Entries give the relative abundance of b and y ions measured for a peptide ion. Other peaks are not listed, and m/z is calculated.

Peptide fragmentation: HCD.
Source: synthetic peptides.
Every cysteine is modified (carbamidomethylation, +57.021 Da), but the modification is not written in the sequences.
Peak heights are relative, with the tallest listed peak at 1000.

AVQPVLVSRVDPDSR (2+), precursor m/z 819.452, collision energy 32
1376.753 (int. 423) "b13+"
1339.733 (int. 23) "y12+"
1164.674 (int. 930) "b11+"
1049.647 (int. 7) "b10+"
734.399 (int. 26) "y13++"
688.326 (int. 7) "y6+"
670.370 (int. 55) "y12++"
608.377 (int. 11) "b6+"
474.231 (int. 897) "y4+"
377.178 (int. 13) "y3+"
299.171 (int. 38) "b3+"
262.151 (int. 1000) "y2+"
175.119 (int. 52) "y1+"
171.113 (int. 23) "b2+"

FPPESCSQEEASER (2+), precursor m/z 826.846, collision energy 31
1408.564 (int. 579) "y12+"
1311.512 (int. 60) "y11+"
1182.469 (int. 156) "y10+"
1095.437 (int. 64) "y9+"
935.406 (int. 87) "y8+"
848.374 (int. 28) "y7+"
753.312 (int. 1000) "y13++"
720.316 (int. 40) "y6+"
704.786 (int. 194) "y12++"
591.273 (int. 43) "y5+"
471.224 (int. 10) "b4+"
462.231 (int. 57) "y4+"
391.194 (int. 21) "y3+"
342.181 (int. 8) "b3+"
304.162 (int. 6) "y2+"
245.128 (int. 175) "b2+"
175.119 (int. 49) "y1+"

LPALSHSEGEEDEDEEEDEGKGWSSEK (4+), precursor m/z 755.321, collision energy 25
1251.549 (int. 19) "y11+"
1200.459 (int. 72) "y21++"
1150.537 (int. 25) "b11+"
1122.506 (int. 46) "y10+"
1092.422 (int. 142) "y19++"
1063.911 (int. 36) "y18++"
1021.495 (int. 50) "b10+"
1007.479 (int. 42) "y9+"
999.390 (int. 199) "y17++"
969.064 (int. 1000) "y26+++"
936.713 (int. 876) "y25+++"
934.869 (int. 304) "y16++"
913.034 (int. 173) "y24+++"
884.363 (int. 34) "b16++"
877.355 (int. 184) "y15++"
875.339 (int. 138) "y23+++"
846.328 (int. 36) "y22+++"
835.431 (int. 36) "b8+"
821.415 (int. 22) "y7+"
819.842 (int. 53) "b15++"
812.834 (int. 324) "y14++"
800.642 (int. 36) "y21+++"
697.807 (int. 76) "b13++"
693.320 (int. 166) "y6+"
690.799 (int. 170) "y12++"
666.596 (int. 30) "y17+++"
636.299 (int. 32) "y5+"
633.286 (int. 197) "b12++"
626.278 (int. 160) "y11++"
623.582 (int. 31) "y16+++"
619.356 (int. 47) "b6+"
575.772 (int. 149) "b11++"
561.757 (int. 118) "y10++"
511.251 (int. 202) "b10++"
504.243 (int. 136) "y9++"
482.297 (int. 13) "b5+"
450.219 (int. 92) "y4+"
446.730 (int. 37) "b9++"
439.722 (int. 101) "y8++"
418.219 (int. 155) "b8++"
411.211 (int. 12) "y7++"
395.265 (int. 43) "b4+"
363.187 (int. 44) "y3+"
353.698 (int. 52) "b7++"
310.182 (int. 44) "b6++"
282.181 (int. 159) "b3+"
276.155 (int. 26) "y2+"
211.144 (int. 329) "b2+"
147.113 (int. 99) "y1+"

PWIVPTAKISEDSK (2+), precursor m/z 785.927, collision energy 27
1337.710 (int. 32) "b12+"
1287.715 (int. 238) "y12+"
1174.631 (int. 260) "y11+"
1075.563 (int. 1000) "y10+"
737.401 (int. 107) "y13++"
587.819 (int. 26) "y11++"
538.285 (int. 24) "y10++"
496.292 (int. 309) "b4+"
397.223 (int. 543) "b3+"
284.139 (int. 484) "b2+"
234.145 (int. 106) "y2+"
147.113 (int. 41) "y1+"

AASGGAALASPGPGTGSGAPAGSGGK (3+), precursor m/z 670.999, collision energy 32
1254.607 (int. 11) "y16+"
1157.555 (int. 38) "y15+"
1100.533 (int. 20) "y14+"
1003.480 (int. 27) "y13+"
946.459 (int. 28) "y12+"
911.458 (int. 12) "b12+"
845.411 (int. 117) "y11+"
788.390 (int. 53) "y10+"
757.384 (int. 9) "b10+"
701.358 (int. 72) "y9+"
671.323 (int. 1000) "y17++"
670.352 (int. 24) "b9+"
644.336 (int. 37) "y8+"
627.807 (int. 129) "y16++"
599.315 (int. 44) "b8+"
579.281 (int. 58) "y15++"
573.299 (int. 194) "y7+"
550.770 (int. 95) "y14++"
486.231 (int. 50) "b7+"
476.246 (int. 19) "y6+"
423.209 (int. 8) "y11++"
415.194 (int. 48) "b6+"
405.209 (int. 43) "y5+"
348.188 (int. 18) "y4+"
344.156 (int. 50) "b5+"
287.153 (int. 21) "y7++"
261.156 (int. 25) "y3+"
230.114 (int. 18) "b3+"
204.134 (int. 17) "y2+"
147.113 (int. 33) "y1+"
143.081 (int. 40) "b2+"
131.081 (int. 7) "y3++"

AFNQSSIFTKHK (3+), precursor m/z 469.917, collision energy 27
1075.589 (int. 9) "y9+"
947.531 (int. 194) "y8+"
860.499 (int. 81) "y7+"
773.467 (int. 53) "y6+"
668.854 (int. 203) "y11++"
660.383 (int. 190) "y5+"
635.278 (int. 8) "b6+"
595.320 (int. 1000) "y10++"
538.298 (int. 137) "y9++"
513.314 (int. 75) "y4+"
474.269 (int. 125) "y8++"
461.214 (int. 9) "b4+"
430.753 (int. 30) "y7++"
412.267 (int. 34) "y3+"
387.237 (int. 17) "y6++"
333.156 (int. 24) "b3+"
330.695 (int. 36) "y5++"
284.172 (int. 114) "y2+"
257.161 (int. 4) "y4++"
219.113 (int. 221) "b2+"
147.113 (int. 54) "y1+"

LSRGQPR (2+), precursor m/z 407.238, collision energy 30
639.357 (int. 123) "b6+"
542.305 (int. 1000) "b5+"
457.252 (int. 872) "y4+"
357.224 (int. 88) "b3+"
350.696 (int. 138) "y6++"
307.180 (int. 235) "y5++"
272.172 (int. 307) "y2+"
201.123 (int. 120) "b2+"
175.119 (int. 852) "y1+"

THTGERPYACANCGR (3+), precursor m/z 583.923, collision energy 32
1068.435 (int. 62) "y9+"
824.857 (int. 17) "y14++"
808.319 (int. 21) "y7+"
756.328 (int. 1000) "y13++"
737.282 (int. 24) "y6+"
705.804 (int. 270) "y12++"
677.293 (int. 9) "y11++"
612.772 (int. 40) "y10++"
577.251 (int. 28) "y5+"
534.721 (int. 9) "y9++"
506.214 (int. 7) "y4+"
340.162 (int. 27) "b3+"
239.114 (int. 270) "b2+"
175.119 (int. 5) "y1+"

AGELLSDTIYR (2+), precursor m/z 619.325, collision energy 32
1166.605 (int. 9) "y10+"
1109.584 (int. 11) "y9+"
980.541 (int. 172) "y8+"
867.457 (int. 628) "y7+"
787.383 (int. 4) "b8+"
754.373 (int. 1000) "y6+"
667.341 (int. 178) "y5+"
571.309 (int. 8) "b6+"
552.314 (int. 238) "y4+"
490.774 (int. 4) "y8++"
484.277 (int. 36) "b5+"
451.266 (int. 39) "y3+"
434.232 (int. 10) "y7++"
371.193 (int. 270) "b4+"
338.182 (int. 72) "y2+"
258.108 (int. 586) "b3+"
175.119 (int. 94) "y1+"
129.066 (int. 191) "b2+"

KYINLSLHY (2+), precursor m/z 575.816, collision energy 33
1022.531 (int. 453) "y8+"
969.552 (int. 37) "b8+"
859.467 (int. 565) "y7+"
832.493 (int. 415) "b7+"
746.383 (int. 395) "y6+"
719.409 (int. 100) "b6+"
632.340 (int. 168) "y5+"
519.256 (int. 212) "y4+"
485.279 (int. 138) "b8++"
432.224 (int. 145) "y3+"
405.250 (int. 126) "b3+"
319.140 (int. 1000) "y2+"
292.166 (int. 129) "b2+"
182.081 (int. 41) "y1+"

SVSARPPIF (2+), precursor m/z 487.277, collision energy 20
808.468 (int. 120) "b8+"
787.446 (int. 1000) "y7+"
700.414 (int. 56) "y6+"
629.377 (int. 30) "y5+"
598.331 (int. 2) "b6+"
501.278 (int. 94) "b5+"
473.276 (int. 101) "y4+"
443.761 (int. 13) "y8++"
404.737 (int. 37) "b8++"
394.227 (int. 33) "y7++"
376.223 (int. 3) "y3+"
348.195 (int. 36) "b7++"
345.177 (int. 3) "b4+"
299.669 (int. 8) "b6++"
274.140 (int. 31) "b3+"
187.108 (int. 410) "b2+"
166.086 (int. 114) "y1+"

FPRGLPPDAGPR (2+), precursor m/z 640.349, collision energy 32
1008.526 (int. 48) "b10+"
880.468 (int. 726) "b8+"
879.468 (int. 147) "y9+"
709.363 (int. 198) "y7+"
571.335 (int. 69) "b5+"
566.815 (int. 31) "y11++"
518.288 (int. 89) "y10++"
401.230 (int. 177) "b3+"
400.230 (int. 1000) "y4+"
272.172 (int. 34) "y2+"
175.119 (int. 152) "y1+"